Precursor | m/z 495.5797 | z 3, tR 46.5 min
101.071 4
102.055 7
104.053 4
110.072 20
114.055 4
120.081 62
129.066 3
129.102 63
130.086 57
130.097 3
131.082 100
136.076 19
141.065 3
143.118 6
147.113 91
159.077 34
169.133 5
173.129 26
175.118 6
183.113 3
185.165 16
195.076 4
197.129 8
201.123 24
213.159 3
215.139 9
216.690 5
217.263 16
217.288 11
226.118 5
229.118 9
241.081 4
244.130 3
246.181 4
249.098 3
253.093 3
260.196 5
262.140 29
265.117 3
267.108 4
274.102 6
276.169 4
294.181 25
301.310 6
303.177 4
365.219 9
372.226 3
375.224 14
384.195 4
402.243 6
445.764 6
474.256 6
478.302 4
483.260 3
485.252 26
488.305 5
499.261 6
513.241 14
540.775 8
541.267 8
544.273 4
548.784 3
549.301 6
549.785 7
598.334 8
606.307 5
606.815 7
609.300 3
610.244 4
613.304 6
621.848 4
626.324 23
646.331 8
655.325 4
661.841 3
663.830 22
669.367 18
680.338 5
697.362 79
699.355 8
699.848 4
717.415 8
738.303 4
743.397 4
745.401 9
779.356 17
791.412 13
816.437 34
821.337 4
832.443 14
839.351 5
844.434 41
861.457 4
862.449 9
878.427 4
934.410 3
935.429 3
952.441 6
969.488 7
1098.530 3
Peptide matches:
* SADLEHDQTLLDK, probability 99%
Modifications: none
Error: +1.2 ppm
Backbone bonds with an ion: 11 of 12
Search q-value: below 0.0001
Protein: CLIP-associating protein 1 (Clasp1, Q80TV8)
Organism: Mus musculus
Residues the ladder does not order: Q8-T9
Peaks accounted for: 131.082: a2 | 147.113: y1 | 129.102: y1-H2O | 130.086: y1-NH3 | 159.077: b2 | 262.140: y2 | 485.252: y8^2 | 663.830: y11^2 | 110.072: immonium H | 832.443: y7 | 375.224: y3 | 540.775: y9-H2O^2 | 717.415: y6 | 541.267: y9-NH3^2 | 699.355: y12^2 | 549.785: y9^2 | 102.055: immonium E | 969.488: y8 | 274.102: b3 | 488.305: y4 | 606.307: y10^2 | 101.071: immonium Q | 655.325: y11-NH3^2 | 244.130: y2-H2O | 141.065: b2-H2O | 1098.530: y9

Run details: Sample from Mus musculus. Experimental condition: strain: C57BL/10J; extract: SDS lysate, MED FASP LysC and trypsin digest. The digestion used trypsin. Note that the data were acquired on Q Exactive HF with HCD fragmentation.